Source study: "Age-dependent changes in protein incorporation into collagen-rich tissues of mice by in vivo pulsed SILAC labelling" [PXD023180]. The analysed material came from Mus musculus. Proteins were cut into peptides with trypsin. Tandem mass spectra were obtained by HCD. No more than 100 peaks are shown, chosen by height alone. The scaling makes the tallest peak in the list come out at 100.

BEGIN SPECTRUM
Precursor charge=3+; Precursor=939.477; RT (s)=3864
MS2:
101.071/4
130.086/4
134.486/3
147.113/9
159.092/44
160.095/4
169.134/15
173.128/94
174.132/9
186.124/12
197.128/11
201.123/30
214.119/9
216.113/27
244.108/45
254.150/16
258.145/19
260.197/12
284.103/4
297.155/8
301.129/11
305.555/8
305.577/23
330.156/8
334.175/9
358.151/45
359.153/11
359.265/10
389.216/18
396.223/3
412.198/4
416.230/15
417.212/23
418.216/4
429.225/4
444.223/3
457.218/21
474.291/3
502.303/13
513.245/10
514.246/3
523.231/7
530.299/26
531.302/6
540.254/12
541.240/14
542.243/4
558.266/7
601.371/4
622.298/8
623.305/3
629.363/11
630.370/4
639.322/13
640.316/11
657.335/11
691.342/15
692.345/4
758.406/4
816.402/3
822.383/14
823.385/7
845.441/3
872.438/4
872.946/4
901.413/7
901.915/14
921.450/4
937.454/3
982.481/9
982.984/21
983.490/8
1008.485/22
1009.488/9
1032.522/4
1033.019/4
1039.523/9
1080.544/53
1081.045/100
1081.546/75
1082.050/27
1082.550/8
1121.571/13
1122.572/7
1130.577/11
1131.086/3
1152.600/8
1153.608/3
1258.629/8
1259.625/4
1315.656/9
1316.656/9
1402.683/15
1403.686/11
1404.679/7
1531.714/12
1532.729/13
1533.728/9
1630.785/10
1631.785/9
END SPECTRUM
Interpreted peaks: 147.113: y1 +K; 260.197: y2 +L; 359.265: y3 +V; 474.291: y4 +D; 691.342: y6 +GC[Carbamidomethyl]; 822.383: y7 +M; 921.450: y8 +V; 1008.485: y9 +S; 1121.571: y10 +L; 1258.629: y11 +H; 1315.656: y12 +G; 1402.683: y13 +S; 1531.714: y14 +E; 1630.785: y15 +V; 872.438: y16²⁺ +L; 982.481: y18²⁺ +GY; 1080.544: y20²⁺ +PV; 201.123: b2 +TV; 258.145: b3 +G; 444.223: b4 +W; 558.266: b5 +N; 657.335: b6 +V; 130.086: y1-NH3; 540.254: b5-H2O; 541.240: b5-NH3; 639.322: b6-H2O; 640.316: b6-NH3; 173.128: a2; 416.230: a4; 169.134: int. VP-CO; 186.124: int. NV-CO; 197.128: int. VP; 214.119: int. NV; 216.113: int. GW-CO; 244.108: int. GW; 254.150: int. PVG; 301.129: int. WN; 334.175: int. GYL; 358.151: int. GWN; 417.212: int. PVGY; 457.218: int. VGWN; 530.299: int. PVGYL; 629.363: int. PVGYLV; 159.092: Imm-W; 160.095: Imm-W isotope; 174.132: a2 isotope; 359.153: int. GWN isotope; 418.216: int. PVGY isotope; 531.302: int. PVGYL isotope; 542.243: b5-NH3 isotope; 630.370: int. PVGYLV isotope; 692.345: y6 isotope; 823.385: y7 isotope; 872.946: y16²⁺ isotope; 982.984: y18²⁺ isotope; 983.490: y18²⁺ 2nd isotope; 1009.488: y9 isotope; 1081.045: y20²⁺ isotope; 1081.546: y20²⁺ 2nd isotope; 1082.050: y20²⁺ 3rd isotope; 1122.572: y10 isotope; 1259.625: y11 isotope; 1316.656: y12 isotope; 1403.686: y13 isotope; 1404.679: y13 2nd isotope; 1532.729: y14 isotope; 1533.728: y14 2nd isotope; 1631.785: y15 isotope
Best match: TVGWNVPVGYLVESGHLSVMGC[Carbamidomethyl]DVLK, probability 0.99
PTMs: carbamidomethylation on C22 | Elemental formula: C126H198N32O37S2 | Theoretical neutral mass: 2815.4037 Da | Cleavages seen: 21 of 25 | Protein's organism: Mus musculus | Order not shown by the fragments: T1-V2, P7-V8, G9-Y10, G21-C22